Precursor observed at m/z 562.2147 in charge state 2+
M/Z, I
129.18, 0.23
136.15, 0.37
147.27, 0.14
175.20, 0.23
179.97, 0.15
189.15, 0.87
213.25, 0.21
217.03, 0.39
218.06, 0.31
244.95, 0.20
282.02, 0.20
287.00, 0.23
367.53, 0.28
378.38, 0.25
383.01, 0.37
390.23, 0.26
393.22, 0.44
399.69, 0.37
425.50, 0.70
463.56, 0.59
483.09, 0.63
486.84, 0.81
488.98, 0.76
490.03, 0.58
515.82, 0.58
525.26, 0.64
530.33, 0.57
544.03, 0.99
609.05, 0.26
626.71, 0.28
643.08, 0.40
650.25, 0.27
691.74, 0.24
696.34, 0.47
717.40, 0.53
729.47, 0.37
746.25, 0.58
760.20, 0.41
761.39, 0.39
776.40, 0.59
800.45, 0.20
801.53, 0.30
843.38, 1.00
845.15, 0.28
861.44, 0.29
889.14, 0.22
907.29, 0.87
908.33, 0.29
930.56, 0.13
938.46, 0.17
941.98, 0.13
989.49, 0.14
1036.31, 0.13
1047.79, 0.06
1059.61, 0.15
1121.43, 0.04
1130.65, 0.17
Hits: {"SEMGM[Oxidation]M[Oxidation]SYR": 0.65, "SEM[Oxidation]GMM[Oxidation]SYR": 0.20, "SEM[Oxidation]GM[Oxidation]MSYR": 0.10}
Same sequence; the site is what is uncertain.
Protein's organism: Danio rerio
Observed mass: 1122.415 Da
Peak annotations (first sequence): 136.15: Y immonium, 175.20: y1, 189.15: a2, 217.03: b2, 287.00: y4++, 776.40: y6, 907.29: y7, 908.33: y7 13C, 1036.31: y8

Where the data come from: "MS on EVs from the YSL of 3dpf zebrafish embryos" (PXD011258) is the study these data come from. Biological source: Danio rerio. Experimental condition: material: extracellular vesicles. Enzymatic digestion was performed using trypsin. These are HCD spectra acquired on LTQ Orbitrap. Fragments were measured at unit resolution, so match them within 0.5 m/z.